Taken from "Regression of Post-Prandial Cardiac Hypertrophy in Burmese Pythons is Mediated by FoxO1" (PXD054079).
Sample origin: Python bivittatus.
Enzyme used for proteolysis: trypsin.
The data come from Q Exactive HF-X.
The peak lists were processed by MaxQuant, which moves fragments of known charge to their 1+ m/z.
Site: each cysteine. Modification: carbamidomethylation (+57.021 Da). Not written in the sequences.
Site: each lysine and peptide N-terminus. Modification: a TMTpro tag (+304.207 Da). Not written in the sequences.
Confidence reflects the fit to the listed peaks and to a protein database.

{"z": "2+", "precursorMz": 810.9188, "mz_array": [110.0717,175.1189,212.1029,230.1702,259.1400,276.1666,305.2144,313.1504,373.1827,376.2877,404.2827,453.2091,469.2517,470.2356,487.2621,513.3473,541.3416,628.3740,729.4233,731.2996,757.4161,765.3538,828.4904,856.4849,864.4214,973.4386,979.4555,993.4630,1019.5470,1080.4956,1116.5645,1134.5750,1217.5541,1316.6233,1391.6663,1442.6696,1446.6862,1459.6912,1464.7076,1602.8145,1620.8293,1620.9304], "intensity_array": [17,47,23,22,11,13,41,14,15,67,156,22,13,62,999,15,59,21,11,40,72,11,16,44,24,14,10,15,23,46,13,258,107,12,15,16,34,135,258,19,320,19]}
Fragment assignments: 175.1189 y(1) +R, 276.1666 y(2) +T, 487.2621 y(4) +PN, 765.3538 y(6) +YD, 864.4214 y(7) +V, 993.4630 y(8) +E, 1080.4956 y(9) +S, 1217.5541 y(10) +H, 404.2827 b(1) +V, 541.3416 b(2) +H, 628.3740 b(3) +S, 757.4161 b(4) +E, 856.4849 b(5) +V, 1019.5470 b(6) +Y, 1134.5750 b(7) +D, 259.1400 y(2)-NH3, 373.1827 y(3)-NH3, 469.2517 y(4)-H2O, 470.2356 y(4)-NH3, 1116.5645 b(7)-H2O, 376.2877 a(1), 513.3473 a(2), 729.4233 a(4), 828.4904 a(5), 1620.8293 prec, 212.1029 PN internal, 313.1504 PNT internal, 453.2091 HSEV internal, 110.0717 immonium H, 305.2144 intact tag
Hits: {"VHSEVYDPNTR": "very high"}
Monoisotopic mass: 1619.8228 Da; Precursor error: +0.1 ppm; Intensity explained: 81%; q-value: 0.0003